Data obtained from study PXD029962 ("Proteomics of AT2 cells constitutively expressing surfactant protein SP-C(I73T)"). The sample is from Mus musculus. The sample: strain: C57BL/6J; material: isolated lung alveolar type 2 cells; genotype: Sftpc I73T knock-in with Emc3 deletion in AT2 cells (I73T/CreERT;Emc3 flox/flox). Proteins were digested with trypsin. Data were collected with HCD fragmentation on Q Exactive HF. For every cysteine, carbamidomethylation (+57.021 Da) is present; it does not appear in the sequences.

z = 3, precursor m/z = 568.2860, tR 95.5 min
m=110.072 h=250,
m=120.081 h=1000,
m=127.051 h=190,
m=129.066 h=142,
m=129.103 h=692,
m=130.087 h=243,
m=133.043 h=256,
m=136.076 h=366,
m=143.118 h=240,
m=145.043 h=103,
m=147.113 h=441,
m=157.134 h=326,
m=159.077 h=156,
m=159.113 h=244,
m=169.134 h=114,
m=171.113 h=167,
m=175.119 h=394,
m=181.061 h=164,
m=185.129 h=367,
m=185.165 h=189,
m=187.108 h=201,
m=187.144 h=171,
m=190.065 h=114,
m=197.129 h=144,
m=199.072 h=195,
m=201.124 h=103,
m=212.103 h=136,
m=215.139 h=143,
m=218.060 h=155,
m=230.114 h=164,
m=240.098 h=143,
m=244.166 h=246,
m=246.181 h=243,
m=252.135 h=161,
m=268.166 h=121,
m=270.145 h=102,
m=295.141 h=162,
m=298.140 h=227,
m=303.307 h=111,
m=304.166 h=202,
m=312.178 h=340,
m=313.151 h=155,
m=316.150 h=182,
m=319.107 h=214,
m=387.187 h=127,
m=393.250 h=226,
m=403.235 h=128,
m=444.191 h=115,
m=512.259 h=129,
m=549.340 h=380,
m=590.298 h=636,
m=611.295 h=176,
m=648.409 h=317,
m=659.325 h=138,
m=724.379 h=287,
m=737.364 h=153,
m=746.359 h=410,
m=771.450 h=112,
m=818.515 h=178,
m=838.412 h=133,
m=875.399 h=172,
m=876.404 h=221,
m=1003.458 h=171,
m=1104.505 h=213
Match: [+42.0106]-SSVAVLTQESFAEHR
ID confidence: high, 99%
Elemental formula: C73H115N21O26 | Calculated mass: 1701.8322 Da | Mass error: +2.3 ppm | Intensity explained: 27% | Backbone bonds with an ion: 10 of 14 | Residues the ladder does not order: S1-V3, V5-L6, A12-E13
Ions assigned:
m=110.072 h=250 H immonium,
m=120.081 h=1000 F immonium,
m=127.051 h=190 n/a,
m=129.066 h=142 n/a,
m=129.103 h=692 n/a,
m=130.087 h=243 n/a,
m=133.043 h=256 n/a,
m=136.076 h=366 n/a,
m=143.118 h=240 n/a,
m=145.043 h=103 n/a,
m=147.113 h=441 n/a,
m=157.134 h=326 n/a,
m=159.077 h=156 n/a,
m=159.113 h=244 n/a,
m=169.134 h=114 n/a,
m=171.113 h=167 n/a,
m=175.119 h=394 y1,
m=181.061 h=164 n/a,
m=185.129 h=367 n/a,
m=185.165 h=189 n/a,
m=187.108 h=201 n/a,
m=187.144 h=171 n/a,
m=190.065 h=114 n/a,
m=197.129 h=144 n/a,
m=199.072 h=195 b2-H2O,
m=201.124 h=103 n/a,
m=212.103 h=136 n/a,
m=215.139 h=143 n/a,
m=218.060 h=155 n/a,
m=230.114 h=164 n/a,
m=240.098 h=143 n/a,
m=244.166 h=246 n/a,
m=246.181 h=243 n/a,
m=252.135 h=161 n/a,
m=268.166 h=121 n/a,
m=270.145 h=102 n/a,
m=295.141 h=162 n/a,
m=298.140 h=227 b3-H2O,
m=303.307 h=111 n/a,
m=304.166 h=202 n/a,
m=312.178 h=340 y2,
m=313.151 h=155 n/a,
m=316.150 h=182 b3,
m=319.107 h=214 n/a,
m=387.187 h=127 b4,
m=393.250 h=226 n/a,
m=403.235 h=128 n/a,
m=444.191 h=115 n/a,
m=512.259 h=129 y4,
m=549.340 h=380 n/a,
m=590.298 h=636 n/a,
m=611.295 h=176 n/a,
m=648.409 h=317 n/a,
m=659.325 h=138 y5,
m=724.379 h=287 n/a,
m=737.364 h=153 n/a,
m=746.359 h=410 y6,
m=771.450 h=112 n/a,
m=818.515 h=178 n/a,
m=838.412 h=133 n/a,
m=875.399 h=172 y7,
m=876.404 h=221 n/a,
m=1003.458 h=171 y8,
m=1104.505 h=213 y9